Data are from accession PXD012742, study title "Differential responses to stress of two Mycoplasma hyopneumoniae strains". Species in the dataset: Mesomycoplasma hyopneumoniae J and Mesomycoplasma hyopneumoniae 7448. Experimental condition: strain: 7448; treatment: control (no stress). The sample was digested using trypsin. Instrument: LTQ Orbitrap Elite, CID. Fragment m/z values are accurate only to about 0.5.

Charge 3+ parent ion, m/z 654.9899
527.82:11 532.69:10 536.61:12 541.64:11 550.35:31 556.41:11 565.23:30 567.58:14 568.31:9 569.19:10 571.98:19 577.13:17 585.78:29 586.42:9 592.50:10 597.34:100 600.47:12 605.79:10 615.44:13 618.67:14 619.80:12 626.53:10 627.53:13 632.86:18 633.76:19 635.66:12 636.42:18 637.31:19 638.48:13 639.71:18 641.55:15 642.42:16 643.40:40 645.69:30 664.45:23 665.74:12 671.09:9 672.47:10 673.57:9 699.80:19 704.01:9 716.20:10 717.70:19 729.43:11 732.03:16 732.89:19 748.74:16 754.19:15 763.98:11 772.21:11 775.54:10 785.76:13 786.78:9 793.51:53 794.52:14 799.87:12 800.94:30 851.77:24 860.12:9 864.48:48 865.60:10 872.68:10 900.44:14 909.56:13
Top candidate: FNTHDEKNLAEVGDFVK - 0.99
Chemical formula: C87H131N23O29; Calculated monoisotopic mass: 1961.9483 Da; Precursor error: -0.2 ppm; Cleavages seen: 6 of 16; Source protein: Small ribosomal subunit protein uS17 (rpsQ, Q4AAE9); Location: 54-70; Order not fixed by the main ion series: F1-N2, T3-D5, E6-L9, G13-K17
Ion assignments:
527.82 11 unknown
532.69 10 unknown
536.61 12 unknown
541.64 11 unknown
550.35 31 b9^2
556.41 11 unknown
565.23 30 y5
567.58 14 unknown
568.31 9 unknown
569.19 10 unknown
571.98 19 unknown
577.13 17 unknown
585.78 29 unknown
586.42 9 unknown
592.50 10 unknown
597.34 100 b5-H2O
600.47 12 unknown
605.79 10 unknown
615.44 13 b5
618.67 14 unknown
619.80 12 unknown
626.53 10 unknown
627.53 13 unknown
632.86 18 unknown
633.76 19 unknown
635.66 12 unknown
636.42 18 unknown
637.31 19 unknown
638.48 13 unknown
639.71 18 unknown
641.55 15 unknown
642.42 16 unknown
643.40 40 unknown
645.69 30 unknown
664.45 23 y6
665.74 12 unknown
671.09 9 unknown
672.47 10 unknown
673.57 9 unknown
699.80 19 unknown
704.01 9 unknown
716.20 10 unknown
717.70 19 unknown
729.43 11 unknown
732.03 16 unknown
732.89 19 unknown
748.74 16 unknown
754.19 15 unknown
763.98 11 unknown
772.21 11 unknown
775.54 10 unknown
785.76 13 unknown
786.78 9 unknown
793.51 53 y7
794.52 14 y7 13C
799.87 12 unknown
800.94 30 unknown
851.77 24 y15^2
860.12 9 unknown
864.48 48 y8
865.60 10 y8 13C
872.68 10 unknown
900.44 14 unknown
909.56 13 unknown